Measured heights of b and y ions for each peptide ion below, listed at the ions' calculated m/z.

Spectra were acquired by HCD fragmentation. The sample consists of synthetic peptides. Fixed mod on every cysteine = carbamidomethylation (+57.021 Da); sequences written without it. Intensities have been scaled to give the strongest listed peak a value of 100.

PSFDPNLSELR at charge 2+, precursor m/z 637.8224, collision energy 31
```text
MZ 175.12 INT 23 <y(1)>,
MZ 185.09 INT 34 <b(2)>,
MZ 288.20 INT 8 <y(2)>,
MZ 332.16 INT 4 <b(3)>,
MZ 414.73 INT 4 <y(7)^2+>,
MZ 417.25 INT 1 <y(3)>,
MZ 447.19 INT 27 <b(4)>,
MZ 472.25 INT 5 <y(8)^2+>,
MZ 504.28 INT 4 <y(4)>,
MZ 544.24 INT 1 <b(5)>,
MZ 545.78 INT 1 <y(9)^2+>,
MZ 658.28 INT 1 <b(6)>,
MZ 731.40 INT 10 <y(6)>,
MZ 771.37 INT 1 <b(7)>,
MZ 828.46 INT 100 <y(7)>,
MZ 858.40 INT 1 <b(8)>,
MZ 943.48 INT 19 <y(8)>,
MZ 1090.55 INT 16 <y(9)>,
MZ 1100.53 INT 3 <b(10)>,
MZ 1177.58 INT 23 <y(10)>
```

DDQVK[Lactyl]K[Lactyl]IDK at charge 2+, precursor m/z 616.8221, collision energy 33
```text
MZ 147.11 INT 26 <y(1)>,
MZ 231.06 INT 37 <b(2)>,
MZ 262.14 INT 38 <y(2)>,
MZ 359.12 INT 47 <b(3)>,
MZ 375.22 INT 28 <y(3)>,
MZ 388.23 INT 6 <y(5)^2+>,
MZ 437.77 INT 3 <y(6)^2+>,
MZ 458.19 INT 11 <b(4)>,
MZ 501.80 INT 2 <y(7)^2+>,
MZ 575.34 INT 50 <y(4)>,
MZ 658.30 INT 5 <b(5)>,
MZ 775.46 INT 100 <y(5)>,
MZ 858.42 INT 2 <b(6)>,
MZ 874.52 INT 54 <y(6)>,
MZ 1002.58 INT 11 <y(7)>
```

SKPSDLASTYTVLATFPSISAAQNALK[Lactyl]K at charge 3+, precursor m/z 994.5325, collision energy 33
```text
MZ 147.11 INT 37 <y(1)>,
MZ 216.13 INT 24 <b(2)>,
MZ 347.23 INT 24 <y(2)>,
MZ 460.31 INT 19 <y(3)>,
MZ 576.28 INT 11 <b(11)^2+>,
MZ 645.39 INT 22 <y(5)>,
MZ 699.37 INT 10 <b(7)>,
MZ 786.40 INT 10 <b(8)>,
MZ 844.49 INT 24 <y(7)>,
MZ 887.45 INT 19 <b(9)>,
MZ 915.53 INT 28 <y(8)>,
MZ 1002.56 INT 42 <y(9)>,
MZ 1050.51 INT 12 <b(10)>,
MZ 1151.56 INT 13 <b(11)>,
MZ 1202.67 INT 15 <y(11)>,
MZ 1250.63 INT 30 <b(12)>,
MZ 1299.73 INT 100 <y(12)>,
MZ 1434.75 INT 10 <b(14)>
```

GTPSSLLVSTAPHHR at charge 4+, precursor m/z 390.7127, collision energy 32
```text
MZ 159.08 INT 32 <b(2)>,
MZ 175.12 INT 54 <y(1)>,
MZ 225.12 INT 15 <y(3)^2+>,
MZ 240.13 INT 4 <y(6)^3+>,
MZ 269.14 INT 3 <y(7)^3+>,
MZ 273.65 INT 61 <y(4)^2+>,
MZ 309.17 INT 13 <y(5)^2+>,
MZ 312.18 INT 29 <y(2)>,
MZ 343.16 INT 1 <b(4)>,
MZ 359.69 INT 21 <y(6)^2+>,
MZ 403.21 INT 95 <y(7)^2+>,
MZ 430.19 INT 6 <b(5)>,
MZ 449.24 INT 20 <y(3)>,
MZ 452.74 INT 70 <y(8)^2+>,
MZ 467.92 INT 80 <y(13)^3+>,
MZ 509.28 INT 6 <y(9)^2+>,
MZ 543.28 INT 10 <b(6)>,
MZ 546.29 INT 100 <y(4)>,
MZ 565.83 INT 3 <y(10)^2+>,
MZ 609.34 INT 19 <y(11)^2+>,
MZ 617.33 INT 21 <y(5)>,
MZ 652.86 INT 9 <y(12)^2+>,
MZ 656.36 INT 8 <b(7)>,
MZ 718.37 INT 17 <y(6)>,
MZ 805.41 INT 40 <y(7)>,
MZ 904.47 INT 9 <y(8)>,
MZ 1017.56 INT 3 <y(9)>
```

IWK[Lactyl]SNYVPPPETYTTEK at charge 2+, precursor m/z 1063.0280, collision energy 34
```text
MZ 147.11 INT 9 <y(1)>,
MZ 300.17 INT 7 <b(2)>,
MZ 478.25 INT 3 <y(4)>,
MZ 500.29 INT 12 <b(3)>,
MZ 533.26 INT 3 <y(9)^2+>,
MZ 641.31 INT 3 <y(5)>,
MZ 742.36 INT 8 <y(6)>,
MZ 968.46 INT 14 <y(8)>,
MZ 1065.51 INT 29 <y(9)>,
MZ 1162.56 INT 100 <y(10)>,
MZ 1261.63 INT 7 <y(11)>
```

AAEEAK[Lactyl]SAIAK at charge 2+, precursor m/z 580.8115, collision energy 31
```text
MZ 143.08 INT 100 <b(2)>,
MZ 147.11 INT 24 <y(1)>,
MZ 218.15 INT 57 <y(2)>,
MZ 272.12 INT 33 <b(3)>,
MZ 331.23 INT 12 <y(3)>,
MZ 336.66 INT 1 <b(6)^2+>,
MZ 345.21 INT 4 <y(6)^2+>,
MZ 380.73 INT 14 <y(7)^2+>,
MZ 401.17 INT 13 <b(4)>,
MZ 402.27 INT 17 <y(4)>,
MZ 445.25 INT 2 <y(8)^2+>,
MZ 472.20 INT 6 <b(5)>,
MZ 472.24 INT 2 <b(9)^2+>,
MZ 489.30 INT 65 <y(5)>,
MZ 509.77 INT 5 <y(9)^2+>,
MZ 545.29 INT 2 <y(10)^2+>,
MZ 672.32 INT 2 <b(6)>,
MZ 689.42 INT 41 <y(6)>,
MZ 759.35 INT 4 <b(7)>,
MZ 760.46 INT 73 <y(7)>,
MZ 830.39 INT 2 <b(8)>,
MZ 889.50 INT 62 <y(8)>,
MZ 943.47 INT 3 <b(9)>,
MZ 1014.51 INT 1 <b(10)>,
MZ 1018.54 INT 38 <y(9)>,
MZ 1089.58 INT 3 <y(10)>
```

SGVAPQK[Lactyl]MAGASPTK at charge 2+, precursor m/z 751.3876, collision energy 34
```text
MZ 147.11 INT 21 <y(1)>,
MZ 244.13 INT 66 <b(3)>,
MZ 315.17 INT 19 <b(4)>,
MZ 345.21 INT 22 <y(3)>,
MZ 412.22 INT 8 <b(5)>,
MZ 560.30 INT 15 <y(6)>,
MZ 594.31 INT 77 <y(11)^2+>,
MZ 629.83 INT 16 <y(12)^2+>,
MZ 631.34 INT 17 <y(7)>,
MZ 762.38 INT 22 <y(8)>,
MZ 962.50 INT 37 <y(9)>,
MZ 1187.61 INT 100 <y(11)>,
MZ 1258.65 INT 20 <y(12)>
```

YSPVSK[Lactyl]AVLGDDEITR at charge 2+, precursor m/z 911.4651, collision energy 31
```text
MZ 175.12 INT 21 <y(1)>,
MZ 251.10 INT 4 <b(2)>,
MZ 276.17 INT 7 <y(2)>,
MZ 348.16 INT 1 <b(3)>,
MZ 389.25 INT 4 <y(3)>,
MZ 447.22 INT 4 <b(4)>,
MZ 518.29 INT 10 <y(4)>,
MZ 534.26 INT 1 <b(5)>,
MZ 633.32 INT 10 <y(5)>,
MZ 644.84 INT 1 <y(11)^2+>,
MZ 688.36 INT 2 <y(12)^2+>,
MZ 734.37 INT 4 <b(6)>,
MZ 737.89 INT 1 <y(13)^2+>,
MZ 748.35 INT 9 <y(6)>,
MZ 805.37 INT 38 <y(7)>,
MZ 824.41 INT 1 <b(15)^2+>,
MZ 829.93 INT 1 <y(15)^2+>,
MZ 904.48 INT 3 <b(8)>,
MZ 918.45 INT 29 <y(8)>,
MZ 1017.52 INT 100 <y(9)>,
MZ 1088.56 INT 27 <y(10)>,
MZ 1189.61 INT 1 <b(11)>,
MZ 1288.67 INT 2 <y(11)>,
MZ 1375.71 INT 10 <y(12)>,
MZ 1571.83 INT 1 <y(14)>
```

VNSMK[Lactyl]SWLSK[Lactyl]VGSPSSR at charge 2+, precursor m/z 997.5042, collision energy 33
```text
MZ 175.12 INT 25 <y(1)>,
MZ 214.12 INT 14 <b(2)>,
MZ 301.15 INT 25 <b(3)>,
MZ 432.19 INT 7 <b(4)>,
MZ 446.24 INT 52 <y(4)>,
MZ 533.27 INT 30 <y(5)>,
MZ 590.29 INT 79 <y(6)>,
MZ 689.36 INT 45 <y(7)>,
MZ 889.47 INT 22 <y(8)>,
MZ 976.51 INT 100 <y(9)>,
MZ 1089.59 INT 61 <y(10)>,
MZ 1275.67 INT 47 <y(11)>,
MZ 1362.70 INT 91 <y(12)>,
MZ 1562.82 INT 27 <y(13)>
```

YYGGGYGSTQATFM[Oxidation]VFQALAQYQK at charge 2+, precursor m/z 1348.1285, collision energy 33
```text
MZ 147.11 INT 10 <y(1)>,
MZ 275.17 INT 21 <y(2)>,
MZ 327.13 INT 9 <b(2)>,
MZ 384.16 INT 7 <b(3)>,
MZ 438.23 INT 67 <y(3)>,
MZ 498.20 INT 22 <b(5)>,
MZ 566.29 INT 41 <y(4)>,
MZ 637.33 INT 100 <y(5)>,
MZ 661.26 INT 5 <b(6)>,
MZ 718.28 INT 6 <b(7)>,
MZ 750.41 INT 46 <y(6)>,
MZ 805.32 INT 5 <b(8)>,
MZ 821.45 INT 57 <y(7)>,
MZ 949.51 INT 26 <y(8)>,
MZ 1096.58 INT 55 <y(9)>,
MZ 1195.65 INT 24 <y(10)>,
MZ 1342.68 INT 12 <y(11)>,
MZ 1489.75 INT 14 <y(12)>,
MZ 1590.80 INT 14 <y(13)>,
MZ 1661.84 INT 8 <y(14)>
```

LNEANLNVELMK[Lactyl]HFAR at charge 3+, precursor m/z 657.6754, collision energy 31
```text
MZ 175.12 INT 35 <y(1)>,
MZ 228.13 INT 100 <b(2)>,
MZ 246.16 INT 13 <y(2)>,
MZ 265.65 INT 4 <y(4)^2+>,
MZ 357.18 INT 24 <b(3)>,
MZ 365.70 INT 3 <y(5)^2+>,
MZ 393.22 INT 25 <y(3)>,
MZ 428.21 INT 12 <b(4)>,
MZ 487.77 INT 8 <y(7)^2+>,
MZ 530.28 INT 36 <y(4)>,
MZ 542.26 INT 13 <b(5)>,
MZ 552.29 INT 12 <y(8)^2+>,
MZ 601.82 INT 17 <y(9)^2+>,
MZ 655.34 INT 2 <b(6)>,
MZ 658.84 INT 21 <y(10)^2+>,
MZ 715.38 INT 19 <y(11)^2+>,
MZ 730.40 INT 39 <y(5)>,
MZ 769.38 INT 2 <b(7)>,
MZ 772.41 INT 36 <y(12)^2+>,
MZ 789.90 INT 2 <b(13)^2+>,
MZ 807.92 INT 20 <y(13)^2+>,
MZ 861.44 INT 43 <y(6)>,
MZ 863.44 INT 15 <b(14)^2+>,
MZ 868.45 INT 3 <b(8)>,
MZ 872.45 INT 17 <y(14)^2+>,
MZ 929.47 INT 23 <y(15)^2+>,
MZ 974.52 INT 32 <y(7)>,
MZ 997.49 INT 2 <b(9)>,
MZ 1103.57 INT 50 <y(8)>,
MZ 1110.58 INT 1 <b(10)>,
MZ 1202.64 INT 40 <y(9)>,
MZ 1316.68 INT 20 <y(10)>,
MZ 1429.76 INT 7 <y(11)>,
MZ 1441.74 INT 2 <b(12)>,
MZ 1614.84 INT 1 <y(13)>
```

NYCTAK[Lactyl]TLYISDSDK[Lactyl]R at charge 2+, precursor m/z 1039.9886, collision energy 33
```text
MZ 175.12 INT 27 <y(1)>,
MZ 278.11 INT 32 <b(2)>,
MZ 375.24 INT 85 <y(2)>,
MZ 577.29 INT 46 <y(4)>,
MZ 692.32 INT 10 <y(5)>,
MZ 779.35 INT 75 <y(6)>,
MZ 892.44 INT 55 <y(7)>,
MZ 1055.50 INT 89 <y(8)>,
MZ 1168.58 INT 67 <y(9)>,
MZ 1269.63 INT 100 <y(10)>,
MZ 1469.75 INT 43 <y(11)>,
MZ 1540.79 INT 23 <y(12)>,
MZ 1641.83 INT 25 <y(13)>
```

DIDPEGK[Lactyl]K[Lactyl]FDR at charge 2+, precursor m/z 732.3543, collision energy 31
```text
MZ 175.12 INT 27 <y(1)>,
MZ 229.12 INT 34 <b(2)>,
MZ 290.15 INT 12 <y(2)>,
MZ 344.15 INT 14 <b(3)>,
MZ 437.21 INT 17 <y(3)>,
MZ 447.74 INT 2 <y(6)^2+>,
MZ 512.26 INT 2 <y(7)^2+>,
MZ 560.79 INT 100 <y(8)^2+>,
MZ 570.24 INT 1 <b(5)>,
MZ 618.30 INT 11 <y(9)^2+>,
MZ 627.26 INT 1 <b(6)>,
MZ 637.33 INT 19 <y(4)>,
MZ 645.30 INT 1 <b(10)^2+>,
MZ 827.38 INT 2 <b(7)>,
MZ 837.45 INT 4 <y(5)>,
MZ 894.47 INT 57 <y(6)>,
MZ 1023.51 INT 18 <y(7)>,
MZ 1027.49 INT 1 <b(8)>,
MZ 1120.56 INT 61 <y(8)>,
MZ 1235.59 INT 24 <y(9)>,
MZ 1348.67 INT 1 <y(10)>
```

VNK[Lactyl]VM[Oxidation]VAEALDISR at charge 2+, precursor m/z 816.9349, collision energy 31
```text
MZ 175.12 INT 100 <y(1)>,
MZ 214.12 INT 16 <b(2)>,
MZ 375.24 INT 12 <y(3)>,
MZ 414.23 INT 75 <b(3)>,
MZ 437.74 INT 6 <y(8)^2+>,
MZ 480.25 INT 7 <b(8)^2+>,
MZ 487.27 INT 1 <y(9)^2+>,
MZ 490.26 INT 26 <y(4)>,
MZ 513.30 INT 9 <b(4)>,
MZ 515.77 INT 3 <b(9)^2+>,
MZ 610.32 INT 13 <y(11)^2+>,
MZ 660.34 INT 6 <b(5)>,
MZ 674.38 INT 7 <y(6)>,
MZ 710.38 INT 10 <y(12)^2+>,
MZ 759.41 INT 5 <b(6)>,
MZ 767.40 INT 3 <y(13)^2+>,
MZ 803.43 INT 29 <y(7)>,
MZ 874.46 INT 48 <y(8)>,
MZ 973.53 INT 18 <y(9)>,
MZ 1030.52 INT 2 <b(9)>,
MZ 1120.57 INT 23 <y(10)>,
MZ 1219.64 INT 38 <y(11)>,
MZ 1371.72 INT 1 <b(12)>,
MZ 1419.75 INT 3 <y(12)>
```